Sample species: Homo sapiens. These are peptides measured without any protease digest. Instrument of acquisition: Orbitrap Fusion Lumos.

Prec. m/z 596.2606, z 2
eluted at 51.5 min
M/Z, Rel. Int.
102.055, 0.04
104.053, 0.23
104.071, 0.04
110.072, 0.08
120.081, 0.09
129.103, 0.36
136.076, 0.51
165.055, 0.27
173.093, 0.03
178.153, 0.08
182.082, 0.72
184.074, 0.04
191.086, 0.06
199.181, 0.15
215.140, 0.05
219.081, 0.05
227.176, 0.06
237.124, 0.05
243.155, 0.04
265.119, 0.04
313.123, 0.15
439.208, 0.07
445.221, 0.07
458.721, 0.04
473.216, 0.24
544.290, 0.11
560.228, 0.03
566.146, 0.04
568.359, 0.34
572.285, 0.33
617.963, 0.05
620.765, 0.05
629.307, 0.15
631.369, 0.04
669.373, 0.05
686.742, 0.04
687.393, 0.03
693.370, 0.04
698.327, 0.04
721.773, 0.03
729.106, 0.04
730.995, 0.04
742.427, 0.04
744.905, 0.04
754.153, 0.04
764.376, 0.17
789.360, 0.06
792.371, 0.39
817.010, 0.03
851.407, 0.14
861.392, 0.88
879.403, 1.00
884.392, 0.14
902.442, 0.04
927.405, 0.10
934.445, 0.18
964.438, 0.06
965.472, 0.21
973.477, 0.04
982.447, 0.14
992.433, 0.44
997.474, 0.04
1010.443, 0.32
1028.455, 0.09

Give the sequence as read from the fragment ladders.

Precursor at m/z 596.2606 and 2+, hence neutral mass 1190.507 Da.

The y ions, taken from the C-terminus, build up from water plus a proton (19.018):
y1 182.082: +163.064 = Y
y2 313.123: +131.041 = M
y(n) 927.405: +614.282 = a gap of unknown composition
y(n) 1028.455: +101.050 = T
Remainder from the last y ion to MH+: 163.06 = Y

Stepping through the b ions from the N-terminus, beginning from a proton (1.007):
b2 265.119: +264.112 = perhaps T + Y (order unknown)
b4 473.216: +208.097 = perhaps A + H (order unknown)
b5 572.285: +99.069 = V
b6 629.307: +57.022 = G
b7 792.371: +163.064 = Y
b8 879.403: +87.032 = S
b9 1010.443: +131.040 = M
Mass difference, last b ion to MH+ minus H2O: 163.06 = Y

Partial sequence: YT(208.097 Da)VGYSMY.

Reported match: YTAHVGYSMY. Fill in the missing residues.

AH weighs 208.096, for the gap of 208.097.
Total: 1190.507 Da calculated, 1190.507 Da from the precursor.

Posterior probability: 99%
Assigned peaks:
104.05,Imm-M
110.07,Imm-H
136.08,Imm-Y
173.09,int(TA)
182.08,y1
191.09,int(SM-CO)
219.08,int(SM)
237.12,a2
265.12,b2
313.12,y2
445.22,a4
473.22,b4
544.29,a5
572.29,b5
629.31,b6
764.38,a7
792.37,b7
851.41,a8
861.39,b8-H2O
879.40,b8
927.41,y8
982.45,a9
992.43,b9-H2O
1010.44,b9
1028.46,y9